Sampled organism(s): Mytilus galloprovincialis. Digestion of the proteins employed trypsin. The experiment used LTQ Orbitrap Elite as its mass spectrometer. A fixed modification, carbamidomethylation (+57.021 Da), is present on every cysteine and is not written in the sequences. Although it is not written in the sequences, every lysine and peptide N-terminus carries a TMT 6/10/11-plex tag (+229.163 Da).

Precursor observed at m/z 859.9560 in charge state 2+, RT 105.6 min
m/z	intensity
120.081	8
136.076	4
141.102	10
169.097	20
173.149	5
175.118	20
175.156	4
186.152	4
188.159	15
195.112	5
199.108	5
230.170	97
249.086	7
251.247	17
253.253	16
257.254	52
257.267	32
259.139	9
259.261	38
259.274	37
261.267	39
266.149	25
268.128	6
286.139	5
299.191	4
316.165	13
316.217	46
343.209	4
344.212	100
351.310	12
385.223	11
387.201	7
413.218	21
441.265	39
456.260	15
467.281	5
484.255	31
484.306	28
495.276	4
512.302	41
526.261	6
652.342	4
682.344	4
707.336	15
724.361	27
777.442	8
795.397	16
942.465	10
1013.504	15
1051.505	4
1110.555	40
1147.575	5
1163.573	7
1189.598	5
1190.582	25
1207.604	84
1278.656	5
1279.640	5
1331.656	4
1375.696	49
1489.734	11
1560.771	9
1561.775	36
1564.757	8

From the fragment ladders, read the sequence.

The precursor at m/z 859.9560, charge 2+, has a neutral mass of 1717.897 Da.

The y ions, taken from the C-terminus, build up from water plus a proton (19.018):
y1 175.118: +156.100 = R
y ion 526.261: +351.143 = a gap (residues unknown)
y ion 724.361: +198.100 = tentatively P + T, order unknown
y ion 795.397: +71.036 = A
y ion 942.465: +147.068 = F
y ion 1013.504: +71.039 = A
y ion 1110.555: +97.051 = P
y ion 1207.604: +97.049 = P
y ion 1278.656: +71.052 = A
y ion 1375.696: +97.040 = P
From the final y ion to the full peptide (MH+): 343.21 = N with the terminal +229.16

b ions read from the N-terminal end; the starting point is a proton (1.007):
b1 344.212: +343.205 = N with the terminal +229.16
b2 441.265: +97.053 = P
b3 512.302: +71.037 = A
b ion 777.442: +265.140 = a gap (residues unknown)

That gives NPAPPAFA(198.100 Da)(351.143 Da)R; these steps do not settle the rest.

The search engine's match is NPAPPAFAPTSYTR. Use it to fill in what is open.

- PT: calculated 198.100, observed 198.100
- SYT: calculated 351.143, observed 351.143
Peptide mass: 1717.899 Da (calculated).

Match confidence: near certain
Ions assigned: 120.081: imm(F), 136.076: imm(Y), 141.102: int(PA-28), 169.097: int(PA), 175.118: y1, 195.112: int(PP), 199.108: int(PT), 230.170: tag ion, 259.139: y2-17, 266.149: int(PAP), 268.128: int(PTS-18), 286.139: int(PTS), 316.165: int(PAF), 316.217: a1, 344.212: b1, 387.201: int(PAFA), 413.218: int(PPAF), 441.265: b2, 484.255: int(PPAFA), 484.306: a3, 495.276: b3-17, 512.302: b3, 526.261: y4, 707.336: y6-17, 724.361: y6, 777.442: b6, 795.397: y7, 942.465: y8, 1013.504: y9, 1110.555: y10, 1189.598: y11-18, 1190.582: y11-17, 1207.604: y11, 1278.656: y12, 1375.696: y13